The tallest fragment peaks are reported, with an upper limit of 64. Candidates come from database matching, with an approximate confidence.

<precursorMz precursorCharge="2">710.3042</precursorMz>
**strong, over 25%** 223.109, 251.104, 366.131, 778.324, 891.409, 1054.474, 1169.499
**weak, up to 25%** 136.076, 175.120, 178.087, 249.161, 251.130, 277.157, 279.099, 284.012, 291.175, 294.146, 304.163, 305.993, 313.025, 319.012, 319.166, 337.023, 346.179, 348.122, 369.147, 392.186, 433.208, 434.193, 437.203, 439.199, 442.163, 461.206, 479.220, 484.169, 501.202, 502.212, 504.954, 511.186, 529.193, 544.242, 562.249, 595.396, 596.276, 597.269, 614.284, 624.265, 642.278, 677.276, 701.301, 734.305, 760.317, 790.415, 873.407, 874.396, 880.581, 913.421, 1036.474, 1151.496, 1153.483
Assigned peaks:
m/z 175.12: y1 +R
m/z 304.16: y2 +E
m/z 433.21: y3 +E
m/z 562.25: y4 +E
m/z 677.28: y5 +D
m/z 778.32: y6 +T
m/z 891.41: y7 +L
m/z 1054.47: y8 +Y
m/z 1169.50: y9 +D
m/z 251.10: b2 +SY
m/z 366.13: b3 +D
m/z 529.19: b4 +Y
m/z 642.28: b5 +L
m/z 544.24: y4-H2O
m/z 760.32: y6-H2O
m/z 873.41: y7-H2O
m/z 437.20: y7-H2O^2
m/z 1151.50: y9-H2O
m/z 348.12: b3-H2O
m/z 511.19: b4-H2O
m/z 624.27: b5-H2O
m/z 223.11: a2
m/z 501.20: a4
m/z 614.28: a5
m/z 701.30: precursor-H2O^2
m/z 249.16: internal YL-CO
m/z 277.16: internal YL
m/z 279.10: internal YD
m/z 392.19: internal DYL
m/z 442.16: internal YDY
m/z 136.08: Imm-Y
Candidate: SYDYLTDEEER, probability 0.99
Modified residues: none; Share of listed intensity explained: 89%; Organism: Homo sapiens; Measured neutral mass: 1418.594 Da; Residues the ladder does not order: S1-Y2

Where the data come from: The biological source of the sample is Homo sapiens. Fragment ions were generated by HCD.